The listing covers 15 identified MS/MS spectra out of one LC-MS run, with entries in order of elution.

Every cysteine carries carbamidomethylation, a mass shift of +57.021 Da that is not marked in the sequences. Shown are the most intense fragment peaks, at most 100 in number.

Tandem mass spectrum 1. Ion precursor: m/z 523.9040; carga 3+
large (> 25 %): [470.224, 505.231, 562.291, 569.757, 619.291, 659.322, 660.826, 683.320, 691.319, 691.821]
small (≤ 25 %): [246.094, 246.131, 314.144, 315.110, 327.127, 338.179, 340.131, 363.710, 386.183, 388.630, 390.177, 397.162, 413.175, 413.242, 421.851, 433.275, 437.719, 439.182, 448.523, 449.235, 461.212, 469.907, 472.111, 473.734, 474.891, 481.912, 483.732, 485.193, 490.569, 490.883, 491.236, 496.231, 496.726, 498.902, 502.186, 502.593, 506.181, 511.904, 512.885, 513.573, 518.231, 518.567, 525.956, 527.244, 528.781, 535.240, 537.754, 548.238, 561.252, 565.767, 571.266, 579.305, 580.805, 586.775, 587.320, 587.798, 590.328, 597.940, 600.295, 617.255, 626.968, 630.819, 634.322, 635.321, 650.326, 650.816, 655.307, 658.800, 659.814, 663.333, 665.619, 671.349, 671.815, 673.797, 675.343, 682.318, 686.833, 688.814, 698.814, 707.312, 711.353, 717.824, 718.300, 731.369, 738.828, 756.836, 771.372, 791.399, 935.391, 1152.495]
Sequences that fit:
- GMGSVEAM[Oxidation]QTGSKDR (confident, 99%)
Modifications: oxidation on M8; Precursor error: -1.3 ppm; Intensity explained: 39%
Peak labels:
691.821: y13++ isotope
691.319: y13++
569.757: y10++
619.291: y11++
659.322: y13-CH4SO++
505.231: y9++
562.291: y5
561.252: y10-NH3++
682.318: y13-H2O++
663.333: y6
791.399: y7
496.231: y9-H2O++
496.726: y9-NH3++
518.231: parent-NH3+++
315.110: b4-H2O
461.212: y8-NH3++
756.836: y14++

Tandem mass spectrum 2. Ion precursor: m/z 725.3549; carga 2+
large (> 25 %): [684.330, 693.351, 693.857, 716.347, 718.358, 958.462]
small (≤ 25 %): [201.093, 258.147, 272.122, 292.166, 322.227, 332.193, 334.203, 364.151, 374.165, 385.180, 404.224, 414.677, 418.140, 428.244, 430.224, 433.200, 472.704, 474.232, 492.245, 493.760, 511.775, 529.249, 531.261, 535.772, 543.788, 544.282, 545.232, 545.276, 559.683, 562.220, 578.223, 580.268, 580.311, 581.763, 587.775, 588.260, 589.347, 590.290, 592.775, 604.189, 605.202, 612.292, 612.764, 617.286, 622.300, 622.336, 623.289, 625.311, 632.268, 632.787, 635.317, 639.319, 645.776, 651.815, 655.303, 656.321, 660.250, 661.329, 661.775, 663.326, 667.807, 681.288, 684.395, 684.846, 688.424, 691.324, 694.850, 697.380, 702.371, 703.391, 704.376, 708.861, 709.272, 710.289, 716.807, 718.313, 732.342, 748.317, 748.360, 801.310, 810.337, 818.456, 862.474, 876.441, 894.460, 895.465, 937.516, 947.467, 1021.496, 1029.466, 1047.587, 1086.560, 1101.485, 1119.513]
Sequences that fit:
- EAYKPLPM[Oxidation]GDGQK (probable, 90%)
Modifications: oxidation on M8; Precursor error: -1.2 ppm; Intensity explained: 44%
Peak labels:
693.857: parent-CH4SO++ isotope
693.351: parent-CH4SO++
716.347: parent-H2O++
958.462: y9
684.330: y7-CH4SO
702.371: b6
332.193: y3
364.151: b3
543.788: y10++
748.317: y7
492.245: b4
625.311: y11++
1086.560: y10
1101.485: b10-NH3
258.147: y2-NH3
474.232: b4-H2O

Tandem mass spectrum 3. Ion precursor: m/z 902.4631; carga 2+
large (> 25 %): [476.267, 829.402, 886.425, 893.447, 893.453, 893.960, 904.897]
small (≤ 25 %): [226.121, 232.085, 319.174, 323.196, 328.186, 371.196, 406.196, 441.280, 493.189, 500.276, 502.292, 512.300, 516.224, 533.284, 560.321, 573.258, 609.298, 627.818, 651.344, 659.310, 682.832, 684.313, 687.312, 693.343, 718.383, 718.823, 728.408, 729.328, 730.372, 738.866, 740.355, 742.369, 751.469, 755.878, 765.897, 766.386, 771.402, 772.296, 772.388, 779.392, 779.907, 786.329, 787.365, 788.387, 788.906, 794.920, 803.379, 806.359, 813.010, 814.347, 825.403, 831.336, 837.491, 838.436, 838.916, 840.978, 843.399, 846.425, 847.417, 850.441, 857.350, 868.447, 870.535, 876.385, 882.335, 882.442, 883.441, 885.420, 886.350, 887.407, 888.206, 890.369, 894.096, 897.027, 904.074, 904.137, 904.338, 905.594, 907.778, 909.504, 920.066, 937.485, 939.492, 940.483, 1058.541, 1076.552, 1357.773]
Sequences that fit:
- IDVIATDHAPHTKEEK (confident, 99%)
Modifications: none; Precursor error: -2.6 ppm; Intensity explained: 26%
Peak labels:
893.960: parent-NH3++
829.402: b15++
893.453: parent-H2O++
939.492: y8
779.392: y14-H2O++
738.866: y13++
755.878: b14-H2O++
779.907: y14-NH3++
328.186: b3
1076.552: y9
512.300: b5
850.441: y7-H2O
847.417: b8-H2O
533.284: y4
1058.541: y9-H2O
868.447: y7
730.372: y13-NH3++
771.402: y6

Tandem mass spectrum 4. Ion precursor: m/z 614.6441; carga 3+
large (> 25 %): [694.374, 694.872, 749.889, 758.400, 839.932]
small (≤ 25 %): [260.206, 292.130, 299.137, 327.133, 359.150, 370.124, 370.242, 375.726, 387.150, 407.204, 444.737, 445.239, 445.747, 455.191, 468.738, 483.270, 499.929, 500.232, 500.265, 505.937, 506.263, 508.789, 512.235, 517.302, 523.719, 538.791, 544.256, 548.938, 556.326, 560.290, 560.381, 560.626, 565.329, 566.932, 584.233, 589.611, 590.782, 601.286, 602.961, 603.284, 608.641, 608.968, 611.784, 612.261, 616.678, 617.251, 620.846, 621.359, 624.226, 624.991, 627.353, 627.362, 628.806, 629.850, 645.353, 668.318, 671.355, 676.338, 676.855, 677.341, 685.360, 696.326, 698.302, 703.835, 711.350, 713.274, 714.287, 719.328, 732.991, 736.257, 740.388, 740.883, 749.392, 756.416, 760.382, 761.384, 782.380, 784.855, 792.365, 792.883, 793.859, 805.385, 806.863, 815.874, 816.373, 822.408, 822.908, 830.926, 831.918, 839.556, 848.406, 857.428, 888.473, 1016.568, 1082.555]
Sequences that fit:
- YYQEEIKKDQEQIK (confident, 99%)
Modifications: none; Precursor error: -5.5 ppm; Intensity explained: 76%
Peak labels:
758.400: y12++
839.932: y13++
749.889: y12-NH3++
694.872: y11++ isotope
694.374: y11++
299.137: a2
608.968: parent-NH3+++
749.392: y12-H2O++
560.626: y13+++ isotope
629.850: y10++
560.290: y13+++
685.360: y11-H2O++
500.265: y4-NH3
455.191: b3
565.329: y9++
327.133: b2
888.473: y7
645.353: y5
620.846: y10-H2O++
830.926: y13-H2O++
1016.568: y8
292.130: YQ internal
505.937: y12+++
608.641: parent-H2O+++
760.382: y6
848.406: b13++
500.232: QEEI internal
387.150: QEE internal
508.789: y8++
444.737: y7++
370.242: y3-H2O
719.328: b11-NH3++
713.274: b5
584.233: b4
590.782: b9-NH3++
1082.555: b8
556.326: y9-H2O++

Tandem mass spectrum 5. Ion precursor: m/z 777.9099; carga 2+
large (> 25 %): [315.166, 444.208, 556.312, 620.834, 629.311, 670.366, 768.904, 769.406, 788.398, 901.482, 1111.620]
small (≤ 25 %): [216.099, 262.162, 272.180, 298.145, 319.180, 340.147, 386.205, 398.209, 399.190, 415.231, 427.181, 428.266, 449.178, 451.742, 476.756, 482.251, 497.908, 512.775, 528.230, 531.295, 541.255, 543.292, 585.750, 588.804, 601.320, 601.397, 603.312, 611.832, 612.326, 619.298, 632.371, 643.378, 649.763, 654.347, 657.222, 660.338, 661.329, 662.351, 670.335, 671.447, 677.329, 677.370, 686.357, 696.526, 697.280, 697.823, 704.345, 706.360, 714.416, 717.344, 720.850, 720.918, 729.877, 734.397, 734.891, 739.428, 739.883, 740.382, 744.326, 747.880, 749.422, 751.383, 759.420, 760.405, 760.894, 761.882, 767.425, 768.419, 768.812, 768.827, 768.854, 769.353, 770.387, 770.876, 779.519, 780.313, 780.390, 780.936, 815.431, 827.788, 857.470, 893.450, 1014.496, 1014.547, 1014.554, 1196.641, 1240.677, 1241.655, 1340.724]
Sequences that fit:
- SQVEPILQENKNR (confident, 99%)
Modifications: none; Precursor error: -7.0 ppm; Intensity explained: 60%
Peak labels:
556.312: y9++
1111.620: y9
315.166: b3
670.366: y11++
769.406: parent-NH3++
620.834: y10++
444.208: b4
788.398: y6
768.904: parent-H2O++
901.482: y7
660.338: y5
216.099: b2
770.387: y6-H2O
531.295: y4
767.425: b7
612.326: y10-NH3++
654.347: b6
611.832: y10-H2O++
541.255: b5
734.397: y12++
1240.677: y10
1014.554: y8
427.181: b4-NH3
739.428: a7
749.422: b7-H2O

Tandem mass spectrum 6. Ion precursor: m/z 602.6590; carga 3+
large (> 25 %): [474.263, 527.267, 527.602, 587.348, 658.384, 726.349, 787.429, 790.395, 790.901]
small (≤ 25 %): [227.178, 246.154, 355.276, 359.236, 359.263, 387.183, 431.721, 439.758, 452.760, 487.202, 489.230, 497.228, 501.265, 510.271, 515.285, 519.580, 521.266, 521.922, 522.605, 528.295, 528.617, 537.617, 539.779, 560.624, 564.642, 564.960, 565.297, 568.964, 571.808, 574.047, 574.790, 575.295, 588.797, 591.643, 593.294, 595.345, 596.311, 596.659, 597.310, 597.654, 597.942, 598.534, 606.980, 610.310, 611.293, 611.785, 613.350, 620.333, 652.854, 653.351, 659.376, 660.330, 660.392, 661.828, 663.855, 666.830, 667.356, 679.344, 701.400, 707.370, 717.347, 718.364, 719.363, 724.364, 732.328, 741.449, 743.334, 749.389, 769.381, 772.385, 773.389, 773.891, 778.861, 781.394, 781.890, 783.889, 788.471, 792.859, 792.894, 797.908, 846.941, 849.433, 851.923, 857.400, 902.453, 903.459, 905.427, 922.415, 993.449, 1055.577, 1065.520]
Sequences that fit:
- LIKEEKYDEALDIAR (confident, 99%)
Modifications: none; Precursor error: -1.1 ppm; Intensity explained: 70%
Peak labels:
790.901: y13++ isotope
790.395: y13++
527.602: y13+++ isotope
658.384: y6
587.348: y5
726.349: y12++
474.263: y4
527.267: y13+++
787.429: y7
846.941: y14++
903.459: y8 isotope
902.453: y8
597.310: y10++
565.297: y14+++ isotope
564.960: y14+++
781.890: y13-NH3++
610.310: b10++
359.236: y3
661.828: y11++
596.659: parent-H2O+++
510.271: b8++
717.347: y12-H2O++
724.364: b12++
1065.520: y9
781.394: y13-H2O++
501.265: b8-H2O++
575.295: b9++ isotope
772.385: b13-NH3++
741.449: b6
574.790: b9++
387.183: KEE internal
246.154: y2
613.350: b5
227.178: b2
452.760: b7++
588.797: y10-NH3++
595.345: b5-H2O

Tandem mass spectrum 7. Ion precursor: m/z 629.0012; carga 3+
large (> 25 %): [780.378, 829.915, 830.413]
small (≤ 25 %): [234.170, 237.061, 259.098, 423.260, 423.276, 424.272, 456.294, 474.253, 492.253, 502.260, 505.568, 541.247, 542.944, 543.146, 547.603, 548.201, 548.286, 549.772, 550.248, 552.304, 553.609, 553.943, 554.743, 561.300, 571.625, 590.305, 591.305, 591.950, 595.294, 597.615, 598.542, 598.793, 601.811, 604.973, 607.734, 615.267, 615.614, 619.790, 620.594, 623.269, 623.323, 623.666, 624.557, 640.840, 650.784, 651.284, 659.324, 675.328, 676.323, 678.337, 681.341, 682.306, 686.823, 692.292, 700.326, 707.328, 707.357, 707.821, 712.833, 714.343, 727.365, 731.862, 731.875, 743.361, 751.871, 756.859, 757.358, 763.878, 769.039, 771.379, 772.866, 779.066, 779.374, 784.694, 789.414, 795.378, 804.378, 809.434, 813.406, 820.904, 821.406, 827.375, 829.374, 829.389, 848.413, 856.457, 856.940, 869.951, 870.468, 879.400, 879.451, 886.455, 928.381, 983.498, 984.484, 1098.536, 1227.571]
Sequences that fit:
- IIVGFKEDSSKEEYLK (confident, 99%)
Modifications: none; Precursor error: -3.3 ppm; Intensity explained: 76%
Peak labels:
830.413: y14++ isotope
829.915: y14++
780.378: y13++
886.455: y15++
553.943: y14+++ isotope
591.305: y15+++
553.609: y14+++
678.337: y11++
751.871: y12++
821.406: y14-NH3++
1227.571: y10
681.341: y5
983.498: y8
820.904: y14-H2O++
550.248: KEEY internal
731.875: b13++
743.361: y12-NH3++
809.434: y6
771.379: y13-H2O++
879.451: y7-NH3
492.253: y8++
1098.536: y9
869.951: b15++
623.323: parent-NH3+++
813.406: b14++
552.304: y4
549.772: y9++
423.260: y3
541.247: y9-NH3++

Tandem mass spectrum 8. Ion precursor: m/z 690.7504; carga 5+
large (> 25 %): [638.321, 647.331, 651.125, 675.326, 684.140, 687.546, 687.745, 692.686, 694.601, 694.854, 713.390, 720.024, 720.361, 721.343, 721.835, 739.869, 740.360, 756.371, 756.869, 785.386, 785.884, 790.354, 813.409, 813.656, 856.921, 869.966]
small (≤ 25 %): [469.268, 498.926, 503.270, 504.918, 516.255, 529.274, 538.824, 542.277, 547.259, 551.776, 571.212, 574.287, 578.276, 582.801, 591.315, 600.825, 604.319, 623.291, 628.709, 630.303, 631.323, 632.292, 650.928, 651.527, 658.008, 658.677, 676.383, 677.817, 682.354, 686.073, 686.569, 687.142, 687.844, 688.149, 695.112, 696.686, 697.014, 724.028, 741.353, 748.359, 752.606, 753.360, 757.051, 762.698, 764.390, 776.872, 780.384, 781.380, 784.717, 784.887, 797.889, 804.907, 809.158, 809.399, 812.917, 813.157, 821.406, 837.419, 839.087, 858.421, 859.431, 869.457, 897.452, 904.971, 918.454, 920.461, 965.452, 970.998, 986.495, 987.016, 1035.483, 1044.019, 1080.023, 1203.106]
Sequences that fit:
- SILLHKEDNNQADYAIIHNTLQKDPTNSEK (probable, 90%)
Modifications: none; Precursor error: -1.9 ppm; Intensity explained: 33%
Peak labels:
675.326: y6
756.869: y13++ isotope
720.361: y19+++ isotope
756.371: y13++
790.354: y7
638.321: b11-NH3++
739.869: b13++
720.024: y19+++
856.921: b15++
692.686: b18+++
1044.019: y18++
821.406: b14++
687.844: y12++
582.801: b10++
682.354: b12++
904.971: y16++
812.917: y14++
578.276: y5
658.008: y17+++
869.457: y15++
918.454: y8
574.287: b10-NH3++
687.142: parent-H2O^5
764.390: b20+++
542.277: y14+++
986.495: y17++

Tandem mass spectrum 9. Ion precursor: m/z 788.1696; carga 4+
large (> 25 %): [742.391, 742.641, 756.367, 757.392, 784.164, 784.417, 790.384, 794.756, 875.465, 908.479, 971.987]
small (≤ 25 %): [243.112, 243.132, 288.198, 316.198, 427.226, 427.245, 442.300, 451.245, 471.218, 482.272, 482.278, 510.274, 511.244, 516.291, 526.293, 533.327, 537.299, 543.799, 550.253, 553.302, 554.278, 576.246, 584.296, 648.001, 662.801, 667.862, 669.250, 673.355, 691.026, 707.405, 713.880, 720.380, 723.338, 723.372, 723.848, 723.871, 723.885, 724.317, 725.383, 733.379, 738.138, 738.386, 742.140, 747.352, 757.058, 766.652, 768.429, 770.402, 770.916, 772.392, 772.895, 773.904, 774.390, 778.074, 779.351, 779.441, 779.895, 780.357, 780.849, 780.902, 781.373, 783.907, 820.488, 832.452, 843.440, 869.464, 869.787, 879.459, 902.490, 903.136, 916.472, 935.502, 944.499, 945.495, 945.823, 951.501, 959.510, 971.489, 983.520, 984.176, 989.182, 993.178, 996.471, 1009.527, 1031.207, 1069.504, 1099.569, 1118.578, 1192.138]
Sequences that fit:
- ALNQVEIIAQKPHYVGSTNHELVANYLK (confident, 99%)
Modifications: none; Precursor error: -5.6 ppm; Intensity explained: 47%
Peak labels:
875.465: y23+++
757.392: y20+++ isotope
908.479: y24+++
742.391: y26++++ isotope
742.641: y26++++ 2nd isotope
784.417: parent-NH3++++ 2nd isotope
794.756: y21+++
784.164: parent-NH3++++ isotope
971.987: y17++ isotope
757.058: y20+++
989.182: y26+++
742.140: y26++++
971.489: y17++
526.293: b5
723.871: y13++ isotope
832.452: y22+++
783.907: parent-NH3++++
427.226: b4
820.488: y7
733.379: y19+++
723.372: y13++
768.429: b7
543.799: y9++
772.895: y14++
707.405: y6
1099.569: y19++
916.472: b17-NH3++
471.218: NQVE internal
537.299: y4
648.001: y17+++
935.502: b9-NH3

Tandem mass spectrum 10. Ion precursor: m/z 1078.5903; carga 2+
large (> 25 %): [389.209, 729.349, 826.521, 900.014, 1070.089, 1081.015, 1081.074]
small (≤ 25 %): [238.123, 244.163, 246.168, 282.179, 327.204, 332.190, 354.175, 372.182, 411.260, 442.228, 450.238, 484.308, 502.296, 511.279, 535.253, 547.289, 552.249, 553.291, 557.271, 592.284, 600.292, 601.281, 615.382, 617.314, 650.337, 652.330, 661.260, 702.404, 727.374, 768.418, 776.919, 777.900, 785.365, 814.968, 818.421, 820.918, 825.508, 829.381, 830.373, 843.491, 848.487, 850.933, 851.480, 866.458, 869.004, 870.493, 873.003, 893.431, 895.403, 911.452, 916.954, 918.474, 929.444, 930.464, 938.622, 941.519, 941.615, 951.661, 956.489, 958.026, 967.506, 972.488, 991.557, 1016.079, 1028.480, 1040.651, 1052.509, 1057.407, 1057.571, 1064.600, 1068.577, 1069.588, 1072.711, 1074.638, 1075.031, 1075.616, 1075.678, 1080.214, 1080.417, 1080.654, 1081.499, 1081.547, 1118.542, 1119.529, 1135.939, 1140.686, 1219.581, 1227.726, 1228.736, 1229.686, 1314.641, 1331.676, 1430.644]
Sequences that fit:
- EIDGGKETVSTTLPLIIGGQK (confident, 99%)
Modifications: none; Precursor error: -3.5 ppm; Intensity explained: 34%
Peak labels:
1070.089: parent-NH3++
389.209: y4
900.014: y18++
729.349: b7
825.508: y8
600.292: b6
332.190: y3
601.281: b12-NH3++
929.444: b9
502.296: y5
1314.641: b13-NH3
1069.588: parent-H2O++
830.373: b8
938.622: y9
1331.676: b13
615.382: y6
911.452: b9-H2O
372.182: y4-NH3
1140.686: y11
1227.726: y12
941.519: b19++

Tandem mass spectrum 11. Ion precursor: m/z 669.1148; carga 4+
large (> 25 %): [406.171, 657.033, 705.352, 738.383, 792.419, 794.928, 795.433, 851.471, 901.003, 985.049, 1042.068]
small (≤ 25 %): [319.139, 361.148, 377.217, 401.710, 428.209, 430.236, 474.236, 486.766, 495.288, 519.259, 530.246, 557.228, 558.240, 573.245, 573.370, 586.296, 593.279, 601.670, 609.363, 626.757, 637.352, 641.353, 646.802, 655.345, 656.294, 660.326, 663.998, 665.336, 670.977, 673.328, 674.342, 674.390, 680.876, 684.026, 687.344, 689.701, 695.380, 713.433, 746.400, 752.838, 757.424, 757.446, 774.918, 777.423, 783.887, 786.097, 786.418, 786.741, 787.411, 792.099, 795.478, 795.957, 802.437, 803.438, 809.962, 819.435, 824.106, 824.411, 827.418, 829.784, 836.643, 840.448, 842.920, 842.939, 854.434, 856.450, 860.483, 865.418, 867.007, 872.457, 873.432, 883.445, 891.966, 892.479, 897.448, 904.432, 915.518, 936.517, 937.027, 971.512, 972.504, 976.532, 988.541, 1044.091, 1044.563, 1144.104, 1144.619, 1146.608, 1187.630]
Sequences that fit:
- SVISGFNPAVLLDSKTEINDANLKK (confident, 99%)
Modifications: none; Precursor error: -3.1 ppm; Intensity explained: 51%
Peak labels:
851.471: y15++
985.049: y18++
795.433: y14++ isotope
901.003: y16++
794.928: y14++
406.171: SGFN internal
1042.068: y19++
738.383: y13++
705.352: b7
657.033: y18+++
1187.630: y22++
786.418: y14-NH3++
829.784: y23+++
319.139: GFN internal
680.876: y12++
936.517: b18++
976.532: y18-NH3++
802.437: y7
687.344: b7-H2O
573.370: y5
892.479: y16-NH3++
1144.104: y21++
792.099: y22+++
915.518: y8
637.352: y11++
873.432: b9
1044.563: y9
972.504: b10

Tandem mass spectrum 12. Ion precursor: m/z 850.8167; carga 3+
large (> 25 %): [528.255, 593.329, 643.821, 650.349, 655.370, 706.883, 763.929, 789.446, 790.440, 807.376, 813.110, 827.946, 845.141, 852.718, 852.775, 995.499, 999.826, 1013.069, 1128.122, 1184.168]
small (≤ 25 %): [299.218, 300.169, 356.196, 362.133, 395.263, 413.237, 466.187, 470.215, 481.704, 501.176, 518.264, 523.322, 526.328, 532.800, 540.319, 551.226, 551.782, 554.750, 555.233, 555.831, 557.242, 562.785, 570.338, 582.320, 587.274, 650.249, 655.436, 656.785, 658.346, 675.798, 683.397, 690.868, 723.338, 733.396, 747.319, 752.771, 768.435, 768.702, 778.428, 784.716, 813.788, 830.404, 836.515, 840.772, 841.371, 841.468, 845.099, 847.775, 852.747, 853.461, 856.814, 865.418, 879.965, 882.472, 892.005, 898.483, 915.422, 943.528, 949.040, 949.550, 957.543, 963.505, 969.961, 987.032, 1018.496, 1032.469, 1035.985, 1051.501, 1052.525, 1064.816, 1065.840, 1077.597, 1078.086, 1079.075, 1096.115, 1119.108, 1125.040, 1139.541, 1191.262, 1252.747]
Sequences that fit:
- LAIVEELKELINPQENIKDTLK (probable, 90%)
Modifications: none; Precursor error: -1.3 ppm; Intensity explained: 24%
Peak labels:
650.349: y11++
593.329: y10++
827.946: y14++
845.141: parent-NH3+++
1013.069: y17++
655.370: b6
706.883: y12++
789.446: y20+++
768.435: b7
1077.597: y18++
892.005: y15++
943.528: y8-NH3
683.397: b12++
526.328: b5

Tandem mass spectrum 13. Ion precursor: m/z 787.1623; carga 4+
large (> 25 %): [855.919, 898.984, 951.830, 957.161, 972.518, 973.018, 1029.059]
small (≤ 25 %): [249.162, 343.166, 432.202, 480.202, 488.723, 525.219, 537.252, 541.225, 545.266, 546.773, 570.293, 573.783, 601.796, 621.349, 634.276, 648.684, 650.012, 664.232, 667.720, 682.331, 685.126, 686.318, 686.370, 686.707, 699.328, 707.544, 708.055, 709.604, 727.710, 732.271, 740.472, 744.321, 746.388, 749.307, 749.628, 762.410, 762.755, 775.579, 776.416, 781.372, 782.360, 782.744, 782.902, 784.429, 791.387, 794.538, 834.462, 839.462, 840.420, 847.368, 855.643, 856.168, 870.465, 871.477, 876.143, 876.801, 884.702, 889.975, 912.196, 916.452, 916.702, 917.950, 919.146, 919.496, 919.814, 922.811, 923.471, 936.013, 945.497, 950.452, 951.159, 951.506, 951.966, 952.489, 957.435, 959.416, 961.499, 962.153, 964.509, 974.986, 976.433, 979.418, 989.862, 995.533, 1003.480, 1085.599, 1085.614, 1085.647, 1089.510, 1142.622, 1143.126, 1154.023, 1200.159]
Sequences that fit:
- YINENDINLIFETADHFKEVINRPIK (confident, 99%)
Modifications: none; Precursor error: -1.4 ppm; Intensity explained: 42%
Peak labels:
973.018: y16++ isotope
972.518: y16++
898.984: y15++
957.161: y24+++
1029.059: y17++
834.462: y14++
1143.126: y19++ isotope
249.162: a2
686.707: y17+++ isotope
1142.622: y19++
782.902: parent-NH3++++
876.143: y22+++
919.146: y23+++
976.433: b8
749.307: b6
840.420: b21+++
1085.599: y18++
686.370: y17+++
648.684: y16+++
889.975: y15-H2O++
740.472: y6
959.416: b8-NH3
1089.510: b9
634.276: b5

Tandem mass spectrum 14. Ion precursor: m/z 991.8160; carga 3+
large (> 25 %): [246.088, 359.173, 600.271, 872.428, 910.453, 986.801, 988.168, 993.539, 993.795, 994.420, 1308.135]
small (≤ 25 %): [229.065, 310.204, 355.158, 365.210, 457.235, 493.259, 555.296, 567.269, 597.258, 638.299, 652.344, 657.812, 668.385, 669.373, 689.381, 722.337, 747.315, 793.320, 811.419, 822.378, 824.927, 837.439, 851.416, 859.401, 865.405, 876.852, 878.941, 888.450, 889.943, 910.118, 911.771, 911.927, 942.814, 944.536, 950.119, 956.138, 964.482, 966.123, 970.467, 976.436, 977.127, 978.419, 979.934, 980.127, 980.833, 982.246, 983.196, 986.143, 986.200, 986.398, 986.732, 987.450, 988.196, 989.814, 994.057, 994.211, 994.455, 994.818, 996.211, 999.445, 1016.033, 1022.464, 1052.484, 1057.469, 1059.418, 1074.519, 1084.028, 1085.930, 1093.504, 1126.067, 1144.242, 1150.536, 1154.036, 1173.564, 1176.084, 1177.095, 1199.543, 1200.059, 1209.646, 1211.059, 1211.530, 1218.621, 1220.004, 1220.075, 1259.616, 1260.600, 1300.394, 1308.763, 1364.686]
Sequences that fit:
- MNLPVIYIAHPFGGYTPDQMEAYFAK (probable, 90%)
Modifications: none; Precursor error: +0.7 ppm; Intensity explained: 35%
Peak labels:
359.173: b3
1308.135: y23++
872.428: y23+++
600.271: y10++
246.088: b2
910.453: y24+++ isotope
987.450: y8
1364.686: y24++
555.296: b5
986.143: parent-NH3+++
668.385: b6
1199.543: y10
910.118: y24+++
979.934: y17++
878.941: b16-H2O++
837.439: b15++
229.065: b2-NH3
859.401: y7
1259.616: y22++
944.536: b8

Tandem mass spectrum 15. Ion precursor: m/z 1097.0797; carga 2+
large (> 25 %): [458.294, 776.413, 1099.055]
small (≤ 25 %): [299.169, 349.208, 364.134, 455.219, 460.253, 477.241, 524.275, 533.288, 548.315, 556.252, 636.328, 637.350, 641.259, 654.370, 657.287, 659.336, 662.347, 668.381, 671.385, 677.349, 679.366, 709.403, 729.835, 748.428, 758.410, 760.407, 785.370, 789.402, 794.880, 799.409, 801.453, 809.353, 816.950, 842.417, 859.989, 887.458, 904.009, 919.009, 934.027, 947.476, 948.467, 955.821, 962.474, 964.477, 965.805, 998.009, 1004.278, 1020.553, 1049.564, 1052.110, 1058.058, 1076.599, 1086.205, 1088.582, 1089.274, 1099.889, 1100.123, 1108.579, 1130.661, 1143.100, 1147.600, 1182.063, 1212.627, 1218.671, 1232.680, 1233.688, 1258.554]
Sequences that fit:
- VTEFVTVGEIAIMMDVPITK (probable, 90%)
Modifications: none; Precursor error: -1.1 ppm; Intensity explained: 15%
Peak labels:
776.413: b7
458.294: y4
659.336: b6-H2O
962.474: b9
677.349: b6

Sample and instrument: The sample was taken from Flavobacterium sp. F52. Experimental condition: material: whole cells; medium: minimal A medium with glucose. Protease for the digest: trypsin. Mass spectrometer: Orbitrap Fusion.